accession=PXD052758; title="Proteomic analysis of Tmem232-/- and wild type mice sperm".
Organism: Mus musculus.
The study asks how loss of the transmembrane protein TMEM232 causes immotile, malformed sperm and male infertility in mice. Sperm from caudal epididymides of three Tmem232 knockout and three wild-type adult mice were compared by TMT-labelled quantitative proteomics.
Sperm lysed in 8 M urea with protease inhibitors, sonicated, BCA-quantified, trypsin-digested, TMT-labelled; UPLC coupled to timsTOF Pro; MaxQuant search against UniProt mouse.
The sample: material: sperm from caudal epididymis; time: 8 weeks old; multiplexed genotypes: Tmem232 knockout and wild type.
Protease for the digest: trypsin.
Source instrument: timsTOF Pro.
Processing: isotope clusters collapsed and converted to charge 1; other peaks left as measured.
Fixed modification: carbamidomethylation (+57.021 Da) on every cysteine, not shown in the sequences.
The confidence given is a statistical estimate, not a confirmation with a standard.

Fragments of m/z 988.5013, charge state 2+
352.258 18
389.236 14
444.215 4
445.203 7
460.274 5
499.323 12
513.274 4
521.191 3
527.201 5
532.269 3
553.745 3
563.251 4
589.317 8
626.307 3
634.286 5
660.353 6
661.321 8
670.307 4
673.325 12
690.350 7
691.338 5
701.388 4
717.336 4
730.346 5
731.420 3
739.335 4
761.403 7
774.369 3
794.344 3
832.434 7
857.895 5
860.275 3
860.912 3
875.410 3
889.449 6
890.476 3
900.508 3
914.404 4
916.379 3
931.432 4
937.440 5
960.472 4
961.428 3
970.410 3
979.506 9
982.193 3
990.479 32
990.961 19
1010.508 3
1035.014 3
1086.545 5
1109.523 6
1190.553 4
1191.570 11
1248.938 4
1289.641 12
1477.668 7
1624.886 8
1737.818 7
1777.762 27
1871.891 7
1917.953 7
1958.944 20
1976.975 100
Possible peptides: {"[Delta:H(2)C(2)]-VLLFSDGNSQGATAEAIEK": "probable, 90%"}
Modified residues: an acetaldehyde adduct on the N-terminus | Mass error: -0.9 ppm | Share of listed intensity explained: 23% | Protein: Collagen alpha-1(VI) chain (Col6a1, Q04857) | Species: Mus musculus
Annotated peaks:
352.258 18 b3
389.236 14 y3
444.215 4 ?
445.203 7 ?
460.274 5 y4
499.323 12 b4
513.274 4 ?
521.191 3 ?
527.201 5 ?
532.269 3 ?
553.745 3 ?
563.251 4 ?
589.317 8 y5
626.307 3 ?
634.286 5 ?
660.353 6 y6
661.321 8 ?
670.307 4 ?
673.325 12 ?
690.350 7 ?
691.338 5 ?
701.388 4 b6
717.336 4 ?
730.346 5 ?
731.420 3 ?
739.335 4 y15^2
761.403 7 y7
774.369 3 ?
794.344 3 ?
832.434 7 y8
857.895 5 ?
860.275 3 ?
860.912 3 y17-17^2
875.410 3 ?
889.449 6 y9
890.476 3 ?
900.508 3 ?
914.404 4 ?
916.379 3 ?
931.432 4 ?
937.440 5 ?
960.472 4 ?
961.428 3 ?
970.410 3 ?
979.506 9 p-18^2
982.193 3 ?
990.479 32 ?
990.961 19 ?
1010.508 3 ?
1035.014 3 ?
1086.545 5 y11-18
1109.523 6 ?
1190.553 4 ?
1191.570 11 ?
1248.938 4 ?
1289.641 12 ?
1477.668 7 y15
1624.886 8 ?
1737.818 7 y17
1777.762 27 ?
1871.891 7 ?
1917.953 7 ?
1958.944 20 ?
1976.975 100 ?